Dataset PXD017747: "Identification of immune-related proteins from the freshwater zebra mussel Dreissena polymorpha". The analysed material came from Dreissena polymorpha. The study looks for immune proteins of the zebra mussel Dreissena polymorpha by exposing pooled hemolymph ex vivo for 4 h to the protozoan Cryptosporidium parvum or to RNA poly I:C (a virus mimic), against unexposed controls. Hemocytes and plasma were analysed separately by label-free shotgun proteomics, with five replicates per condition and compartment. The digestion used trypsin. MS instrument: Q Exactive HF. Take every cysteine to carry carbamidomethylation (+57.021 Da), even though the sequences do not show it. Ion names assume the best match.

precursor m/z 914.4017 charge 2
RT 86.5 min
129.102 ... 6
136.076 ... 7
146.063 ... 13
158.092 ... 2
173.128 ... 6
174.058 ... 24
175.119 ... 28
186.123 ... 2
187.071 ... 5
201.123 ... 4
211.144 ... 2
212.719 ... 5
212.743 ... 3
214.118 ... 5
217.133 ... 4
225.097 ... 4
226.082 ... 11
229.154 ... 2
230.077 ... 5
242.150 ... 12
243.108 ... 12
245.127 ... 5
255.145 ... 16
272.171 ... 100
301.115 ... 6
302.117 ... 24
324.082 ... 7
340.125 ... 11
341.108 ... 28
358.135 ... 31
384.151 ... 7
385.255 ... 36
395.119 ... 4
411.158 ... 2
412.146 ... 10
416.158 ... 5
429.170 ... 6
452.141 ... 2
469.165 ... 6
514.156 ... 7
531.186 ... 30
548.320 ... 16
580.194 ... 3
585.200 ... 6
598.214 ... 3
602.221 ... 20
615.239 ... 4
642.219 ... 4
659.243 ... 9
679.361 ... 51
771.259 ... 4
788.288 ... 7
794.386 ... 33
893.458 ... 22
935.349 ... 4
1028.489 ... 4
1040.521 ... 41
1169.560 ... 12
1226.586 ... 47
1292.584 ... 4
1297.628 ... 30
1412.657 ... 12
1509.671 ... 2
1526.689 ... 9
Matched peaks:
mz,ion
136.076,imm(Y)
146.063,a1
158.092,y1-NH3
174.058,b1
175.119,y1
187.071,int DA
211.144,int IP
230.077,int ND
243.108,int QN
255.145,y2-NH3
272.171,y2
301.115,int NDA
302.117,b2
358.135,int QND
385.255,y3
416.158,b3
429.170,int QNDA
514.156,b4-NH3
531.186,b4
548.320,y4
585.200,b5-NH3
602.221,b5
642.219,b6-NH3
659.243,b6
679.361,y5
771.259,b7-NH3
788.288,b7
794.386,y6
893.458,y7
935.349,b8
1040.521,y8
1169.560,y9
1226.586,y10
1297.628,y11
1412.657,y12
1509.671,y13-NH3
1526.689,y13
ID: [+42.0106]-MQNDAGEFVDMYIPR
Estimated confidence: confident, 99%
Runners-up: nothing close
Bonds covered: 14 of 14; Organism: Dreissena polymorpha; Neutral mass: 1826.789 Da; Order not fixed by the main ion series: none